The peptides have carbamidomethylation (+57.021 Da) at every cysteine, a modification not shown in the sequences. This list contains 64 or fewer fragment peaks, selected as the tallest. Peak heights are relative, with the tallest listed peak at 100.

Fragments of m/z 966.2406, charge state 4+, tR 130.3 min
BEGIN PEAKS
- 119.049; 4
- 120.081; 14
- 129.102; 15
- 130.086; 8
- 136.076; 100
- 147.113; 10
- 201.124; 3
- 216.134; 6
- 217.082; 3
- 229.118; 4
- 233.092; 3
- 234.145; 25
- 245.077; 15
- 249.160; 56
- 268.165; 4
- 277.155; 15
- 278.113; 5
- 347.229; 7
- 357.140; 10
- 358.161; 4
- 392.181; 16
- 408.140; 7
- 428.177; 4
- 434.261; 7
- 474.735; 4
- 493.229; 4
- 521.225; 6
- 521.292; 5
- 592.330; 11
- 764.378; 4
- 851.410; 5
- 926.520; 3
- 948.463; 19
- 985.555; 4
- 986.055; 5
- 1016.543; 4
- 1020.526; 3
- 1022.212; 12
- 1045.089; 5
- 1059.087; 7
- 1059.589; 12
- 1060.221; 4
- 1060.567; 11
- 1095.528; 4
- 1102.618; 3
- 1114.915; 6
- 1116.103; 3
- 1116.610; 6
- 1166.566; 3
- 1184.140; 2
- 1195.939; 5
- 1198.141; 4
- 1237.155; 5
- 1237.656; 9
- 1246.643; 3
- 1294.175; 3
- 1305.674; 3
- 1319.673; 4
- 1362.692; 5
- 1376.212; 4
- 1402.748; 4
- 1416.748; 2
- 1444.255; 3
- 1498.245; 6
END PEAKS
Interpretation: YLDEYNPGIFRQVQVSFSSRIPVAFPSGDASSLSK (0.99)
Monoisotopic mass: 3860.9374 Da
Intensity explained: 77%
Backbone bonds with an ion: 18 of 34
Protein's organism: Homo sapiens
Order taken from the database: Y1-L2, P7-V15, S16-I21, P22-V23, G28-D29
Fragment matches: {"120.081": "immonium F", "129.102": "y1-H2O", "130.086": "y1-NH3", "136.076": "immonium Y", "147.113": "y1", "201.124": "int. SL", "216.134": "y2-H2O", "217.082": "int. DE-CO", "229.118": "int. LD", "234.145": "y2", "245.077": "int. DE", "249.160": "a2", "268.165": "int. PGI", "277.155": "b2", "278.113": "int. YN", "347.229": "y3", "357.140": "int. PSGD", "358.161": "int. LDE", "392.181": "b3", "408.140": "int. DEY", "428.177": "int. PSGDA", "434.261": "y4", "474.735": "y10²⁺", "493.229": "a4", "521.225": "b4", "521.292": "y5", "592.330": "y6", "764.378": "y8", "851.410": "y9", "948.463": "y10", "1020.526": "y20²⁺", "1022.212": "y29³⁺", "1060.221": "y30³⁺", "1095.528": "y11", "1166.566": "y12", "1195.939": "y33³⁺", "1362.692": "y14"}

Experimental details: Sample from Homo sapiens. Sample details: material: cells; method: Q Exactive LC-MS/MS. Fragment ions were generated by HCD.